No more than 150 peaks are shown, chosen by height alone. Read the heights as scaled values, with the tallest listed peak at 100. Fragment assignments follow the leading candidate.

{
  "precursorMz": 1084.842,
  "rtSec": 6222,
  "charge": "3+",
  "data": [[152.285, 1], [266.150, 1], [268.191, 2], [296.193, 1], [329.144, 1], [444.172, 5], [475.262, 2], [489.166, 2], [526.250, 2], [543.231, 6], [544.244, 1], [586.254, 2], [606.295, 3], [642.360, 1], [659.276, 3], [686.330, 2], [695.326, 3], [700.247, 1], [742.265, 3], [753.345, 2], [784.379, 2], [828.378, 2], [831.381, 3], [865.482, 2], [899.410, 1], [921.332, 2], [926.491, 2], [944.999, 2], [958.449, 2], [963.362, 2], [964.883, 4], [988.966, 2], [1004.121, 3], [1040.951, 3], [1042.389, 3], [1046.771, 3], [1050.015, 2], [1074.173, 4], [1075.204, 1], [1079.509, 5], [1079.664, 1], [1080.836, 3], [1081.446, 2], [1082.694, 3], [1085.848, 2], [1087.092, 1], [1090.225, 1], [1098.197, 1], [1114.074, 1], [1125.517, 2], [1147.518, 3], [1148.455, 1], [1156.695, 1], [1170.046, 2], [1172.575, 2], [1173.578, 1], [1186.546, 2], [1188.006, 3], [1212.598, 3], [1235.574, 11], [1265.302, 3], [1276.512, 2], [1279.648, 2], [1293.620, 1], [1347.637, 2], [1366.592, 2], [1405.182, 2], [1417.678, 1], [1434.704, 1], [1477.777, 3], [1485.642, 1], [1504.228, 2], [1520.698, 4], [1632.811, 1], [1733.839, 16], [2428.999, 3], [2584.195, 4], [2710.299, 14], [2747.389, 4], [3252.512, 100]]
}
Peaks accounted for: 475.262 (y4) | 753.345 (y6 +YN[Deamidated]) | 1279.648 (y12) | 1733.839 (y16) | 2710.299 (y24) | 1405.182 (y25 2+ +V) | 329.144 (b3 +NDV) | 444.172 (b4 +D) | 543.231 (b5 +V) | 784.379 (b7 +QI) | 899.410 (b8 +D) | 3252.512 (p)
Candidate: NDVDVQIDQESYLPEDIAGGVEIYN[Deamidated]GDRK, 40%
Observed mass: 3251.504 Da

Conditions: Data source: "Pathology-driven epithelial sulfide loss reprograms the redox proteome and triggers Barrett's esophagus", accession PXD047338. The sample was sourced from Homo sapiens. Peptides were produced with trypsin as the protease. Recorded on timsTOF Pro 2.